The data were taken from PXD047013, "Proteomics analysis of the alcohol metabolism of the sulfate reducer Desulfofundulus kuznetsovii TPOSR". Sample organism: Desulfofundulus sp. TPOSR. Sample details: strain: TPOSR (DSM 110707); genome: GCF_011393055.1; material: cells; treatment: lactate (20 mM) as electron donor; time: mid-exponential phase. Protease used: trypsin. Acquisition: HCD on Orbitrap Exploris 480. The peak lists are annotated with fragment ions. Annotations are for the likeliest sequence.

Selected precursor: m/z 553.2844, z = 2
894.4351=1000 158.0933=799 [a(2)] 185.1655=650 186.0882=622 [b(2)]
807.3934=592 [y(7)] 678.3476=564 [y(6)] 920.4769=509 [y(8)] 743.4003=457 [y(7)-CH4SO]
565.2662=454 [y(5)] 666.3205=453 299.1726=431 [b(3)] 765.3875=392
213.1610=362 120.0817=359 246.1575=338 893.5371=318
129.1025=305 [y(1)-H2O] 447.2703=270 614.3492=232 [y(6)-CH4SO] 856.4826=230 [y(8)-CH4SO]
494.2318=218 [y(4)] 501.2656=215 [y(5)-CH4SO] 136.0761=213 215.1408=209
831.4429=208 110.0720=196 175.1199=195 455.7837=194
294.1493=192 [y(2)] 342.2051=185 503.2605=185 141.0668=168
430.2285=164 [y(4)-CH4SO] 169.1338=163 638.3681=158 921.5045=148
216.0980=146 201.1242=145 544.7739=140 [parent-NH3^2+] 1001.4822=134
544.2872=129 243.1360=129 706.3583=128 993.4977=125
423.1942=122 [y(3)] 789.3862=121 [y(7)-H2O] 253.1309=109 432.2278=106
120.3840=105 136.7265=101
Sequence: NALELAAEM(+15.99)K
Assignment confidence: very high
PTMs: oxidation on M9; Monoisotopic mass: 1104.5485 Da; Share of listed intensity explained: 45%; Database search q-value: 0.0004; From protein: 1-(5-phosphoribosyl)-5-[(5-phosphoribosylamino)methylideneamino] imidazole-4-carboxamide isomerase (hisA, A0A1M6IUJ5); Protein positions: 147-156; Neutral mass: 1104.554 Da; Residues whose order the peaks leave open: N1-A2, M9-K10